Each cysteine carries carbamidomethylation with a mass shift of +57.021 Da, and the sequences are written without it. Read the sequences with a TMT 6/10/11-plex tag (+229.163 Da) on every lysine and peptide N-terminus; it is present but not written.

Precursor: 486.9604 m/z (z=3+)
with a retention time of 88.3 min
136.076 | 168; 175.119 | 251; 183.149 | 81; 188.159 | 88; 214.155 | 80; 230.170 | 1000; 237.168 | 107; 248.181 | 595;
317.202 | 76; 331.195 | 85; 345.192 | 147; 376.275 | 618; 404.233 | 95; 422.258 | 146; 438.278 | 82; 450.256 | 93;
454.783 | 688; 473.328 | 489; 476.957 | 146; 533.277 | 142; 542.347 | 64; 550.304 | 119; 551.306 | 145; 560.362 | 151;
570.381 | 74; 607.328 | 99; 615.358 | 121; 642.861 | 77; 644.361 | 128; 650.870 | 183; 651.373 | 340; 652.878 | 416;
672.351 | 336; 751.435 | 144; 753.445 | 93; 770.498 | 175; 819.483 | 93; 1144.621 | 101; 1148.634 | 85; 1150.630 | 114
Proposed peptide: SSERPLSPK [almost certain, 99%]
Modifications: only the fixed ones; Elemental formula: C58[13C]8H113N15[15N]2O19; Calculated mass: 1457.8608 Da; Share of listed intensity explained: 42%; Backbone bonds with an ion: 7 of 8; Protein: Rho guanine nucleotide exchange factor 6 (ARHGEF6, Q15052); Location: 219-227; Protein's organism: Homo sapiens; Order not shown by the fragments: P5-L6
Annotation:
m/z 376.275: y1
m/z 473.328: y2
m/z 237.168: y2^2+
m/z 560.362: y3
m/z 770.498: y5
m/z 317.202: b1
m/z 404.233: b2
m/z 533.277: b3
m/z 345.192: b4^2+
m/z 450.256: b6^2+
m/z 542.347: y3-H2O
m/z 672.351: b4-NH3
m/z 230.170: whole tag

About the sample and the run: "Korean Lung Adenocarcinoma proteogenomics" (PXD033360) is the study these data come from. Sample: Homo sapiens. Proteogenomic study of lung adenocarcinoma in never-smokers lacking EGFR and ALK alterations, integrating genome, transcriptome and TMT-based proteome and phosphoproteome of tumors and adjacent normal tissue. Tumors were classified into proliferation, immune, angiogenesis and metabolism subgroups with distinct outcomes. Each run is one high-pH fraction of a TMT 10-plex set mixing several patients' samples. Conditions of this sample: material: lung tissue; clinical group: never-smoker lung adenocarcinoma without EGFR or ALK alteration; extract: tryptic peptides, high-pH reversed-phase fraction, global proteome; fraction: 22. Digestion was done with trypsin. Setup: Q Exactive, HCD.